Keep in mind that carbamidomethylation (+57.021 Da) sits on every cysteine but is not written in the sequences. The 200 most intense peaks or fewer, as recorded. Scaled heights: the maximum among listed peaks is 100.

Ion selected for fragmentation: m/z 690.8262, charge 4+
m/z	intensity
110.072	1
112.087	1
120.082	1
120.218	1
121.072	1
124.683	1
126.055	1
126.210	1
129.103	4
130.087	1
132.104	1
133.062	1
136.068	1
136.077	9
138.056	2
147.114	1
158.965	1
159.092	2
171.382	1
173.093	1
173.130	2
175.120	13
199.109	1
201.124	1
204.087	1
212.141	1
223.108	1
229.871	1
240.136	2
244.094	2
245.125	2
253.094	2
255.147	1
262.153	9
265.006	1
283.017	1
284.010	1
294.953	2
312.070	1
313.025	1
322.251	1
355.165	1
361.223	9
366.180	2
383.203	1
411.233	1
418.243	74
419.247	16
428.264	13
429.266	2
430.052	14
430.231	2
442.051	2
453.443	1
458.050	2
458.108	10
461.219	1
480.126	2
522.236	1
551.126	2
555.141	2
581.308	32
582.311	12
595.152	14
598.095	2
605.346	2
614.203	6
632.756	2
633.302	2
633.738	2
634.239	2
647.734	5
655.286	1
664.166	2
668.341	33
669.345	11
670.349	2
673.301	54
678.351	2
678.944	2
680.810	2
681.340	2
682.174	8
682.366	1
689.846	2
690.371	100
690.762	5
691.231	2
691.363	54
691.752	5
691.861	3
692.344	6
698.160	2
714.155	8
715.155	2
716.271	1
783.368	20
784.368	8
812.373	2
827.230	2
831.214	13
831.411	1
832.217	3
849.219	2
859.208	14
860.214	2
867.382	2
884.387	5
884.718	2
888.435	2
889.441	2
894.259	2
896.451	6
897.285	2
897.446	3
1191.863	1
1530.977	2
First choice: [+43.0058]-PCLADNITYDIRKTCLDSYGVSR [probable, 90%]
PTMs: carbamylation on the N-terminus | Chemical formula: C116H186N34O40S2 | Mass error: -9.0 ppm | Matched intensity: 35% | Bonds covered: 8 of 22 | From protein: Protein kinase C-binding protein NELL1 (NELL1, Q92832) | Location: 753-775 | Order taken from the database: P1-C15
Annotated peaks: y4 = 418.243; y6 = 668.341; y5 = 581.308; y7 = 783.368; y4 isotope = 419.247; y1 = 175.120; y5 isotope = 582.311; y6 isotope = 669.345; y3 = 361.223; y2 = 262.153; Imm-Y = 136.077; y7 isotope = 784.368; y8 = 896.451; y6 2nd isotope = 670.349; y2-NH3 = 245.125; Imm-R-NH3 = 112.087

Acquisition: Organism of origin: Homo sapiens. The fragments were produced by HCD.